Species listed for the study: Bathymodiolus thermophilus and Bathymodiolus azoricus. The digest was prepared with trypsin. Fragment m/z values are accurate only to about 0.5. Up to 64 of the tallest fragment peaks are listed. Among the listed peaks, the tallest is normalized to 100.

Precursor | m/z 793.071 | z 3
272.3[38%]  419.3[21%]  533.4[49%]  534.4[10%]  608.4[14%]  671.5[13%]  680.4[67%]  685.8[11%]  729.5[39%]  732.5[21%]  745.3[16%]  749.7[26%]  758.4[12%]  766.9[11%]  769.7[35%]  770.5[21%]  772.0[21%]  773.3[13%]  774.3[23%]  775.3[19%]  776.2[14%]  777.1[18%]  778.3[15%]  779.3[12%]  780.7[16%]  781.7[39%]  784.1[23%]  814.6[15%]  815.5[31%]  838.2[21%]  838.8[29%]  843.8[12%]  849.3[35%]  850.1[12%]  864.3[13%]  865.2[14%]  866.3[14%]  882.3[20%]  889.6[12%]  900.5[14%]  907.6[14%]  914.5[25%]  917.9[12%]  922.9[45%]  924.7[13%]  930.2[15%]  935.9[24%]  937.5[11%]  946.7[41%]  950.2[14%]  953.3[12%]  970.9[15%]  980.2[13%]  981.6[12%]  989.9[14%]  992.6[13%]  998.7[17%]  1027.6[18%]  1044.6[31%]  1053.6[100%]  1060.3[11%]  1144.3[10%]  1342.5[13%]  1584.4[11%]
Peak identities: 272.3 is y2 | 419.3 is y3 | 533.4 is y4 | 534.4 is y4 iso1 | 680.4 is y5 | 732.5 is y12^2 | 781.7 is y13^2 | 784.1 is b15-H2O^2 | 815.5 is b8 | 838.8 is y14^2 | 849.3 is b16^2 | 882.3 is y15^2 | 922.9 is b17^2 | 946.7 is y16^2 | 980.2 is b18^2 | 1027.6 is b10 | 1044.6 is b19-H2O^2 | 1053.6 is b19^2
Likeliest peptide: GSLDIESIVLDEALELFNM(ox)PR [99%]
Mods: oxidation on M19 | Neutral mass: 2376.191 Da | Order not shown by the fragments: G1-I5, D11-L16, P20-R21